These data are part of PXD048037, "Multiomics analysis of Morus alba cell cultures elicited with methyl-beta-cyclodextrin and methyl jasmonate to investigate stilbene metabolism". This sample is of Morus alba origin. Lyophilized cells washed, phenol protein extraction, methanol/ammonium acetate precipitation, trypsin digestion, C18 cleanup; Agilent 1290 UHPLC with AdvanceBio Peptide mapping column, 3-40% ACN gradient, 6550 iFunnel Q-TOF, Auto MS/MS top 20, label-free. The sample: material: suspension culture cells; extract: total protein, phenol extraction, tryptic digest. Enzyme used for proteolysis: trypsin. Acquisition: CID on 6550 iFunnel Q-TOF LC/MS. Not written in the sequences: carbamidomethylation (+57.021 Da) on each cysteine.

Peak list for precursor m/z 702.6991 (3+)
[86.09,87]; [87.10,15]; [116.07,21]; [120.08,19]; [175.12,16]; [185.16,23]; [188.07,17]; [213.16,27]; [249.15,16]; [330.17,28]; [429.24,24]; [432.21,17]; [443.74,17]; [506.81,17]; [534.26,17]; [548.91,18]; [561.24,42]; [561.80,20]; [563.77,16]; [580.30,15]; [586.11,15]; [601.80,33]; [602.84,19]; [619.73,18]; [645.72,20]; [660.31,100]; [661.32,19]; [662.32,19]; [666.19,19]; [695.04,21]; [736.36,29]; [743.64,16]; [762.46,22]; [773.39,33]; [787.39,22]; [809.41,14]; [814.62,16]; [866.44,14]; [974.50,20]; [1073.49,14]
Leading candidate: SAK[+43.0058]VFHYGSISLIVEPCR (moderate, 80%)
Peak identities: 175.12 y1, 432.21 y3, 561.24 y4, 660.31 y5, 773.39 y6, 443.74 y7++, 974.50 y16++, 330.17 b3, 429.24 b4, 601.80 b11-H2O++, 185.16 int IV-CO, 213.16 int IV, 86.09 immonium L/I, 120.08 immonium F